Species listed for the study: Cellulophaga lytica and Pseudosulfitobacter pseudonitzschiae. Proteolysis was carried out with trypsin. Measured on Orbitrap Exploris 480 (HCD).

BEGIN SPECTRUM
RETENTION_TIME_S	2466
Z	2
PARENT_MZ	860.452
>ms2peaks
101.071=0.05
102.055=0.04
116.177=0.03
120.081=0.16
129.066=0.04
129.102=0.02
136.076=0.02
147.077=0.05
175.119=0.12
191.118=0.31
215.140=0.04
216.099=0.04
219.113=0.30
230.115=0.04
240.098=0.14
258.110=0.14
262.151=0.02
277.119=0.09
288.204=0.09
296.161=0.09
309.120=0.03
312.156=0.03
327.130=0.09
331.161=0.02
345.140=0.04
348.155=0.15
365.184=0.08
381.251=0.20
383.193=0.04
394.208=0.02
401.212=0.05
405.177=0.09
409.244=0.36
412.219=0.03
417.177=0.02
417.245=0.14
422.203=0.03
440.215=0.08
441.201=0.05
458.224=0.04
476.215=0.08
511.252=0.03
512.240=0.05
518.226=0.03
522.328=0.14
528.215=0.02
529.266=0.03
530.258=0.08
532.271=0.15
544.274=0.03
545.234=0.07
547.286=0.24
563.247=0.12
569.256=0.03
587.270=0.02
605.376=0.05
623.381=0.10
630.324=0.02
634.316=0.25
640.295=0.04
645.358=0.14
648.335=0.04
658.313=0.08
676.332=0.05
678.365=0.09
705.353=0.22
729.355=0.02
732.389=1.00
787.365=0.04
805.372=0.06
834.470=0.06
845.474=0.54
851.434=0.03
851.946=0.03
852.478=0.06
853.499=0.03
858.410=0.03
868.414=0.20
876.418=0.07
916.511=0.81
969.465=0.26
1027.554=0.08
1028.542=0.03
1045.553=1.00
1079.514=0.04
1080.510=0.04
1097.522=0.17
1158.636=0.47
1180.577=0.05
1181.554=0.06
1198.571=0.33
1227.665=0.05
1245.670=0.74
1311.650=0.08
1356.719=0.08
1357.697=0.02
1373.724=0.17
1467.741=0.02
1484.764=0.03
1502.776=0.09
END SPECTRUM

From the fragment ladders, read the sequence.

Precursor m/z 860.452 at 2+ works out to 1718.889 Da neutral mass.

y ions in order from the C-terminus, measured from water plus a proton (19.018):
y1 175.119: +156.101 = R
y2 262.151: +87.032 = S
y? 547.286: +285.135 = tentatively E + R, or V + W, order unknown
y? 634.316: +87.030 = S
y? 705.353: +71.037 = A
y? 868.414: +163.061 = Y
y? 969.465: +101.051 = T
y? 1097.522: +128.057 = Q
y? 1198.571: +101.049 = T
y? 1311.650: +113.079 = L/I
Step from the final y ion to the whole peptide (MH+): 408.25 = an open gap

With a proton (1.007) as the starting point, the b ladder from the N-terminus reads:
b? 296.161: +295.154 = an open gap
b? 409.244: +113.083 = L/I
b? 522.328: +113.084 = L/I
b? 623.381: +101.053 = T
b? 852.478: +229.097 = tentatively Q + T, order unknown
b? 1357.697: +505.219 = an open gap
From the end of the b ladder to the whole peptide (MH+, less water): 344.19 = an open gap

Between the cleavages of b 1357.697 and y 547.286, by the precursor mass: 184.08 = tentatively P + S, order unknown
Between the cleavages of b 1357.697 and y 262.151, by the precursor mass: 101.06 = T

Sequence with mass gaps: <295.154>LLTQTYAS<184.08>TSR. L is written for L/I.

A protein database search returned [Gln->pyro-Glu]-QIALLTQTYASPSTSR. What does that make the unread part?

[Gln->pyro-Glu]-QIA accounts for the 295.154 gap (calc. 295.153).
PS accounts for the 184.08 gap (calc. 184.085).
Peptide mass: 1718.884 Da (calculated).

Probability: 99%
Peak annotations:
imm Q: 101.071
imm Y: 136.076
y(1): 175.119
y(2): 262.151
b(3): 296.161
int TQT: 331.161
a(4): 381.251
b(4): 409.244
b(5): 522.328
y(5)-NH3: 530.258
y(5): 547.286
b(6): 623.381
y(6): 634.316
y(7): 705.353
b(8)-H2O: 834.470
b(8): 852.478
y(8): 868.414
y(9): 969.465
y(10)-H2O: 1079.514
y(10)-H2O isotope: 1080.510
y(10): 1097.522
y(11)-NH3: 1181.554
y(11): 1198.571
y(12): 1311.650
b(13): 1357.697